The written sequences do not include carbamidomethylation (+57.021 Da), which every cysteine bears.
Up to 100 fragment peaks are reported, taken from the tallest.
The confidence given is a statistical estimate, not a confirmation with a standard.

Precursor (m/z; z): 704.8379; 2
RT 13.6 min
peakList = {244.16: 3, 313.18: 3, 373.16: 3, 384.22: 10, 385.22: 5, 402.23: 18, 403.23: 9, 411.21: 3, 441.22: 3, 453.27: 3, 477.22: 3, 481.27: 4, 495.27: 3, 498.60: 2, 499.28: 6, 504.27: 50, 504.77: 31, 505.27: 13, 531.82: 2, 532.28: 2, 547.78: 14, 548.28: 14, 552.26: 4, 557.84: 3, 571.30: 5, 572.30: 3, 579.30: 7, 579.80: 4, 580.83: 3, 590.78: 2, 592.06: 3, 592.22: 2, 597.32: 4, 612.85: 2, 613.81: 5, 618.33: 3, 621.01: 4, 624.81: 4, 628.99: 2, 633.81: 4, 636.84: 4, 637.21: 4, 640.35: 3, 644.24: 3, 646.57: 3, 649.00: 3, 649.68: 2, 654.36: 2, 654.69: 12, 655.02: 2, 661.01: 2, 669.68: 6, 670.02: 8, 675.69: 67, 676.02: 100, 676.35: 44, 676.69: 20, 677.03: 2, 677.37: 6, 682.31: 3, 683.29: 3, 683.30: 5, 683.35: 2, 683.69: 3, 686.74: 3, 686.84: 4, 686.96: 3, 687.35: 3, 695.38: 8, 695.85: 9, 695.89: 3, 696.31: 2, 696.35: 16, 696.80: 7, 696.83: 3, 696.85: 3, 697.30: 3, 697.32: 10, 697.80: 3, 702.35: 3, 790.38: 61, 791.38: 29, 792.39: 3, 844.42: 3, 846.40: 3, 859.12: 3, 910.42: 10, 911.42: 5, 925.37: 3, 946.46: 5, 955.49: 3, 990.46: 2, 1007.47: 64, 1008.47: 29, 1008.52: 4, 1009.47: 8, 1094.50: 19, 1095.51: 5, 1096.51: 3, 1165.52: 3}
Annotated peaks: 1007.47 -> y9, 504.27 -> y9²⁺, 1008.47 -> y9+i, 1094.50 -> y10, 402.23 -> b5, 547.78 -> y10²⁺, 910.42 -> y8, 384.22 -> b5-H2O, 697.32 -> b8, 695.85 -> precursor-H2O²⁺, 695.38 -> y6-NH3, 499.28 -> b6, 911.42 -> y8+i, 1095.51 -> y10+i, 597.32 -> y5, 481.27 -> b6-H2O, 1165.52 -> y11, 244.16 -> b3, 990.46 -> y9-NH3
Best candidate: AATASPPTDGTTRY
Est. probability: 99%
Molecular formula: C59H93N17O23
Monoisotopic mass: 1407.6630 Da
Precursor error: -1.3 ppm
Backbone bonds with an ion: 6 of 13
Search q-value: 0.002
Organism: Homo sapiens
Precursor neutral mass: 1407.661 Da

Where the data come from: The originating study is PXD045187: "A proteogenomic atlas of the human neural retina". Sample from Homo sapiens. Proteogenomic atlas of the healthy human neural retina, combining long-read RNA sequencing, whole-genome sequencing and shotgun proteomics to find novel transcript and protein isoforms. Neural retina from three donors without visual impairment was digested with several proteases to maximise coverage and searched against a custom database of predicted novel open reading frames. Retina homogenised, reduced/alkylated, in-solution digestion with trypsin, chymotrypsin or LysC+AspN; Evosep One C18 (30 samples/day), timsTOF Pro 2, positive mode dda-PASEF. The sample: material: neural retina; clinical group: healthy (no visual impairment). The peptides come from proteins digested with chymotrypsin. Data acquired on timsTOF Pro 2. Low-resolution MS/MS; allow 0.5 m/z on fragment masses.